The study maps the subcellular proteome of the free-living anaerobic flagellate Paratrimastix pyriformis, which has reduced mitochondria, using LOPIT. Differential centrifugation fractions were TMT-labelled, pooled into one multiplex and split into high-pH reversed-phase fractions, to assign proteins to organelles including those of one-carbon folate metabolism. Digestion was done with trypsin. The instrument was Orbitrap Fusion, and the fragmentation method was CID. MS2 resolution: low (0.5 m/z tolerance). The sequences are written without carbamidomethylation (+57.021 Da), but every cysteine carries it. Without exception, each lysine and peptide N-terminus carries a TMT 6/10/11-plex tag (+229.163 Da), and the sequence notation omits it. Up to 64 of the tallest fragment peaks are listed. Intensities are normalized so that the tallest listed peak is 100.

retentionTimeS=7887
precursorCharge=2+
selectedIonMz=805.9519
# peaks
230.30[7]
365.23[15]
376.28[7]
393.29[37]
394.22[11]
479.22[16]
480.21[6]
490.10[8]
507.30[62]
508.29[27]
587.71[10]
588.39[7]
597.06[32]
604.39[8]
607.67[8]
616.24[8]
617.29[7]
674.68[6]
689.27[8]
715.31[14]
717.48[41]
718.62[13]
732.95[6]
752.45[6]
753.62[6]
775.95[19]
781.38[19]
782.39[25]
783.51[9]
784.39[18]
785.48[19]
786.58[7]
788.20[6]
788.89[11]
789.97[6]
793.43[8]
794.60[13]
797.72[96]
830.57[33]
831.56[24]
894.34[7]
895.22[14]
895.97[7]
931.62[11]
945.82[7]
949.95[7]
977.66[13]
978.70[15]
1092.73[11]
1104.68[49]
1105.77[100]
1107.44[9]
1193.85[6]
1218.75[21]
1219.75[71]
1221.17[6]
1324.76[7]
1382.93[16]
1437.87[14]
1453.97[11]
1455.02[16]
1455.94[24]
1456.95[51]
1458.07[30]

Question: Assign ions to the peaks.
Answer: 781.38 -> y6 | 1104.68 -> y9 +PLL | 1218.75 -> y10 +N | 393.29 -> b1 +Y | 507.30 -> b2 +N | 604.39 -> b3 +P | 717.48 -> b4 +L | 830.57 -> b5 +L | 977.66 -> b6 +F | 365.23 -> a1 | 479.22 -> a2 | 394.22 -> b1 iso1 | 508.29 -> b2 iso1 | 718.62 -> b4 iso1

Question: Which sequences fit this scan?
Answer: YNPLLFNTMLR - 99%

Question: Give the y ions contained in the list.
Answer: y6, y9 and y10.